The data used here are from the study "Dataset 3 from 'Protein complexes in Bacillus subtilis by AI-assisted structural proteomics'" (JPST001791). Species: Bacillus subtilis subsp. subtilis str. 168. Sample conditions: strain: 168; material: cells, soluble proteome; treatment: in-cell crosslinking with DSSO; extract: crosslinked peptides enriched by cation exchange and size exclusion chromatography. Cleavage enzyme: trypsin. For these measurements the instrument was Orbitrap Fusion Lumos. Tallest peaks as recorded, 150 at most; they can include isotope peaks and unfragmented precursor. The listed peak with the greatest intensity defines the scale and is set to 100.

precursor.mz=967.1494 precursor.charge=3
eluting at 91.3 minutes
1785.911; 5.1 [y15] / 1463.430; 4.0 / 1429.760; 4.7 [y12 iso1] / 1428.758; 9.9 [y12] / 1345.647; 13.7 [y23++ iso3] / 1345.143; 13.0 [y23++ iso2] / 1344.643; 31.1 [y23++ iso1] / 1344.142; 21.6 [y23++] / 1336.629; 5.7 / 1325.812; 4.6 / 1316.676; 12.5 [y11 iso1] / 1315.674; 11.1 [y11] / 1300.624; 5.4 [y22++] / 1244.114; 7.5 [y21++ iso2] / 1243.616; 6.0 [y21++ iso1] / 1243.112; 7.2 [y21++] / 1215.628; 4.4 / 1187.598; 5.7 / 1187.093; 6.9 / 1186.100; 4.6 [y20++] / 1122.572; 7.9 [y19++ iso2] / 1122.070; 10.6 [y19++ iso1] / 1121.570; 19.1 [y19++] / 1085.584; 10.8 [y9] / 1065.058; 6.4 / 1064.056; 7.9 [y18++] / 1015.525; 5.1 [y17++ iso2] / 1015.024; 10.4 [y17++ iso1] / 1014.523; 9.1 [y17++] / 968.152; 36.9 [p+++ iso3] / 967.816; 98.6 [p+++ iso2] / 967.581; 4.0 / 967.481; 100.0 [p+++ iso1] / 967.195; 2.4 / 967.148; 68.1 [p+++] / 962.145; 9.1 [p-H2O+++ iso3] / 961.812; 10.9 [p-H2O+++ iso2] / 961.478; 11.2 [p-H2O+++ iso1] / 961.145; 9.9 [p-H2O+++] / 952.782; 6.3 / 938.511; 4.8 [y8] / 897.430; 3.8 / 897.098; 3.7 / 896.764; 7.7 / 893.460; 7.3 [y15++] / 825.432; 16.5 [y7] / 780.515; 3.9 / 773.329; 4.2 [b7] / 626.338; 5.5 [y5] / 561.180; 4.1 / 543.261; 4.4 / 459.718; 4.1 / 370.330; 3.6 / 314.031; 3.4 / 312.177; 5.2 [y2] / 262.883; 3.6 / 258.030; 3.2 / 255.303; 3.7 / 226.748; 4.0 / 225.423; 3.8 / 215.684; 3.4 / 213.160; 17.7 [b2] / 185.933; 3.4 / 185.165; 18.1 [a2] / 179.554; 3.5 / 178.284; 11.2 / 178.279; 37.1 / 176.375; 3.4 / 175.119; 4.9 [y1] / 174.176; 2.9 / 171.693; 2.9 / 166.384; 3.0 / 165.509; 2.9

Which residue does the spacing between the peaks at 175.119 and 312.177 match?
The step is 137.058; histidine (H) has residue mass 137.059 and matches it.

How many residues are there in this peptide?
Residues: 25.

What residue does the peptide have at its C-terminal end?
Arginine (R)

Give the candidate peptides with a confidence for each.
VLSDNEDVELEEVITEFIAQQSVHR [99%]